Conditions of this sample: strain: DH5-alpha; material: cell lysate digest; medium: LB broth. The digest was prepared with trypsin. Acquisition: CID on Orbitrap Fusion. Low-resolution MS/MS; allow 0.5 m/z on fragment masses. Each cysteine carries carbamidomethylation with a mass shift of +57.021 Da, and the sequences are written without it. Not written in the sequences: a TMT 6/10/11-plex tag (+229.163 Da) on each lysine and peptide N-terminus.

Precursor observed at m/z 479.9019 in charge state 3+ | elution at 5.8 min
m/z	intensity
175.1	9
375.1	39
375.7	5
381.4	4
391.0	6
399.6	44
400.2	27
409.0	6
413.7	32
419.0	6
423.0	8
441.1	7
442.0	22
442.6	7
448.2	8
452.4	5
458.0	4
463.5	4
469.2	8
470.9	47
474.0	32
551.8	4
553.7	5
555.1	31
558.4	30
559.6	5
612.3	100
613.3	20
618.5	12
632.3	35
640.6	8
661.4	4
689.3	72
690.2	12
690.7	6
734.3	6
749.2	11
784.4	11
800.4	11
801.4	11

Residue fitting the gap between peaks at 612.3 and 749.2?
The two peaks differ by 136.9; this matches histidine (H), residue mass 137.1.

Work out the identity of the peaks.
y(1)+ +R = 175.1 | y(3)+ +HE = 441.1 | y(5)+ +GG = 555.1 | y(6)+ +G = 612.3 | y(7)+ +H = 749.2 | y(7)++ = 375.1 | b(3)+ +EAQ = 558.4 | b(4)+ +M = 689.3 | b(5)++ +H = 413.7 | b(6)++ +G = 442.0 | b(7)++ +G = 470.9 | b(10)++ +GHE = 632.3 | p-H2O+++ = 474.0 | b(3)+ isotope = 559.6 | y(6)+ isotope = 613.3 | b(4)+ isotope = 690.2

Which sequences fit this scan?
* EAQMHGGGHER | 99%

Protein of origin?
Cysteine desulfurase IscS (iscS, P0A6B9), residues 227 to 237.